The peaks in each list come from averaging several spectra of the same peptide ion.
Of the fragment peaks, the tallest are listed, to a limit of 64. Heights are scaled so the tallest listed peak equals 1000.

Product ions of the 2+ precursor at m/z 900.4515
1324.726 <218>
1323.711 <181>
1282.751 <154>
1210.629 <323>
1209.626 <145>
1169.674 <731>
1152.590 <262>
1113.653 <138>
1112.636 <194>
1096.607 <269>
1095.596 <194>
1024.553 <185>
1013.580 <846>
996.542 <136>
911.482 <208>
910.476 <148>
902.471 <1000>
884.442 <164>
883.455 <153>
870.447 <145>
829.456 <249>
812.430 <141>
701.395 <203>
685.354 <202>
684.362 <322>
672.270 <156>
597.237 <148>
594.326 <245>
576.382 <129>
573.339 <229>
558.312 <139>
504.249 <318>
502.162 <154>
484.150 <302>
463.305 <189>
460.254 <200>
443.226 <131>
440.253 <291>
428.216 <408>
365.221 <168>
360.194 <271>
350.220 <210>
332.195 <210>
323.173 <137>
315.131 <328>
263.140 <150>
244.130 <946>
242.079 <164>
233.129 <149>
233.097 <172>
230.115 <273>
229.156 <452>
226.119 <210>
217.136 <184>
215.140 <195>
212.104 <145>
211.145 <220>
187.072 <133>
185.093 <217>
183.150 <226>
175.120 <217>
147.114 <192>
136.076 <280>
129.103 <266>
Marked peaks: 147.11 is y1, 332.20 is y3, 460.25 is y4, 573.34 is y5, 701.40 is y6, 829.46 is y7, 1013.58 is y9, 1112.64 is y10, 1169.67 is y11, 1282.75 is y12, 129.10 is y1-H2O, 443.23 is y4-NH3, 684.36 is y6-NH3, 812.43 is y7-NH3, 883.46 is y8-NH3, 996.54 is y9-NH3, 685.35 is y6-NH3 isotope, 1113.65 is y10 isotope
Possible sequences:
1. E[Glu->pyro-Glu]M[Oxidation]N[Deamidated]GSLGVLAQQLQNAK (confidence 99%)
Chemical formula: C75H126N22O27S
Theoretical neutral mass: 1798.8883 Da
Share of listed intensity explained: 29%
Backbone bonds with an ion: 10 of 16
Source protein: Uncharacterized protein YiaF (yiaF, P0ADK0)
Protein's organism: Escherichia coli
Residues the ladder does not order: E1-S5, L9-A10, N15-A16

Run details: Origin (species): Escherichia coli. Peptide fragmentation: HCD.